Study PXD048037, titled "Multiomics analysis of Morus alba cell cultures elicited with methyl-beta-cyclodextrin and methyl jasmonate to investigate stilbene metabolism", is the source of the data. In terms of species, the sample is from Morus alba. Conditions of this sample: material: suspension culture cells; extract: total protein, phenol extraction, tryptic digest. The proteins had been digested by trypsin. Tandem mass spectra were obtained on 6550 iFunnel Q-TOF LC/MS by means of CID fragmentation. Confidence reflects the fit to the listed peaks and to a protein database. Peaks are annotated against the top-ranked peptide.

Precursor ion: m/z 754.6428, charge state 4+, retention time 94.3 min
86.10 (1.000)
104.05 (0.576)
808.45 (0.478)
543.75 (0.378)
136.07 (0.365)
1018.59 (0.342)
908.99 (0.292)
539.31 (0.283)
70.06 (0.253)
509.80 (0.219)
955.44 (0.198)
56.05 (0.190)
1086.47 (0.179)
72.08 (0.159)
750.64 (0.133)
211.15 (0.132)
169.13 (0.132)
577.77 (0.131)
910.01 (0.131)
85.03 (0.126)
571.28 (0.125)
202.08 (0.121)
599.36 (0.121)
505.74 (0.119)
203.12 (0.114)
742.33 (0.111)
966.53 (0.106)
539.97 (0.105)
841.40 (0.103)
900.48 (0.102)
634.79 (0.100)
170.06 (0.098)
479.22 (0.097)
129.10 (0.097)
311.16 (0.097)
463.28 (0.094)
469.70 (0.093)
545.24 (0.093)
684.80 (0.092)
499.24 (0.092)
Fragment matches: {"y7": 808.45, "y9 +PI": 1018.59, "y9^2": 509.80, "y15^3": 539.31, "y17^2 +SN": 908.99, "b6": 742.33, "b7 +V": 841.40, "b8 +N": 955.44, "b9 +M": 1086.47, "b9^2": 543.75, "y1-H2O": 129.10, "y17-NH3^2": 900.48, "b8-NH3^2": 469.70, "b11-H2O^2": 634.79, "internal-PI": 211.15, "imm P": 70.06, "imm V": 72.08, "imm L/I": 86.10, "imm M": 104.05, "imm Y": 136.07}
Assignment: YC(+57.02)PHALVNMISNPVNSTVPIASEVFKK
Confidence: probable
Other possibilities: n/a
Modified residues: carbamidomethylation on C2
Mass error: +2.1 ppm
Matched intensity: 70%
Cleavages seen: 8 of 26
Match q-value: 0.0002
Source protein: Malate dehydrogenase (L484_018688, W9S9W9)
Location: 143-169
Order not fixed by the main ion series: Y1-L6, S11-N12, P13-V18, P19-I20, A21-K27